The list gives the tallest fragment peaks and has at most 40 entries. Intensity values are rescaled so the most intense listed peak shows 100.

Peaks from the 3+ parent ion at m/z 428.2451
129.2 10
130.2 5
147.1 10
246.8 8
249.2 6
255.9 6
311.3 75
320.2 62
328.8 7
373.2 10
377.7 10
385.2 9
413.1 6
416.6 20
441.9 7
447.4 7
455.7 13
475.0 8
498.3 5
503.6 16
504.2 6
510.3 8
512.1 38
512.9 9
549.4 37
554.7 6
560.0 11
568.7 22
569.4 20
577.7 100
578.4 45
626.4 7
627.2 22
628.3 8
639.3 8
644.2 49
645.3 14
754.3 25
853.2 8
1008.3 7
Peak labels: 147.1 (y1); 373.2 (y3); 510.3 (y4); 639.3 (y5); 320.2 (y5²⁺); 754.3 (y6); 377.7 (y6²⁺); 549.4 (y9²⁺); 577.7 (y10²⁺); 644.2 (b6); 455.7 (b8²⁺); 512.1 (b9²⁺); 311.3 (y5-H2O²⁺); 413.1 (b4-NH3); 627.2 (b6-NH3); 503.6 (b9-H2O²⁺ or b9-NH3²⁺); 560.0 (b10-H2O²⁺ or b10-NH3²⁺); 568.7 (b10²⁺ or y10-H2O²⁺); 628.3 (b6-NH3 M+1); 645.3 (b6 M+1)
Candidates:
1. KGPFVDEHLIK	confident, 99%
Cleavages seen: 8 of 10; Source protein: Small ribosomal subunit protein uS19 (rpsS, A0A2T5IP91); Residues: 7-17; Taxon: Trichococcus patagoniensis; Observed mass: 1281.713 Da

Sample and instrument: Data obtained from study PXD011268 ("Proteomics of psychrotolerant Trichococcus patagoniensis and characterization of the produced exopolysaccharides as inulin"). Derived from Trichococcus patagoniensis. Experimental condition: strain: DSM 18806T; material: cells; treatment: growth at 30 °C; extract: French press lysate, in-gel tryptic digest; fraction: gel slice d. Protein digestion was performed with trypsin. The peptide ions were fragmented by CID; the mass spectrometer was LTQ Orbitrap. Expect fragment mass errors of up to 0.5 m/z.